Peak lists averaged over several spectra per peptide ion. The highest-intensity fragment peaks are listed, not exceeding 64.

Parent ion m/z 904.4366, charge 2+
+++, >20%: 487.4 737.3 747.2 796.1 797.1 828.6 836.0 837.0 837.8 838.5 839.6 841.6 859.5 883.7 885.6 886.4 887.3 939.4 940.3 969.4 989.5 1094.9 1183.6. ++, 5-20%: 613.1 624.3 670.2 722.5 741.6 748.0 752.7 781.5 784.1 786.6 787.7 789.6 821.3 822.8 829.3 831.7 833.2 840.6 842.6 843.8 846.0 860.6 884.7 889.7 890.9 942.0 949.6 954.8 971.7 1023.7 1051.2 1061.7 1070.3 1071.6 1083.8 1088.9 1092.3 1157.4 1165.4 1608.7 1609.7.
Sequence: [Dimethyl]-VAPTQVLMTPS[Phospho]SPQ[Deamidated]SR
Estimated confidence: 90%
Lower-ranked matches: n/a
PTMs: dimethylation on the N-terminus, phosphorylation on S11 and deamidation on Q14 | Molecular formula: C74H127N20O28PS | Explained intensity: 10% | Taxon: Arabidopsis thaliana
Labelled peaks: b6 = 624.3; b7 = 737.3; y7-H2O = 821.3; y8 = 940.3; b9 = 969.4

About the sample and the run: The analysed material came from Arabidopsis thaliana. MS2 fragmentation method: CID. Fragment tolerance: 0.5 m/z.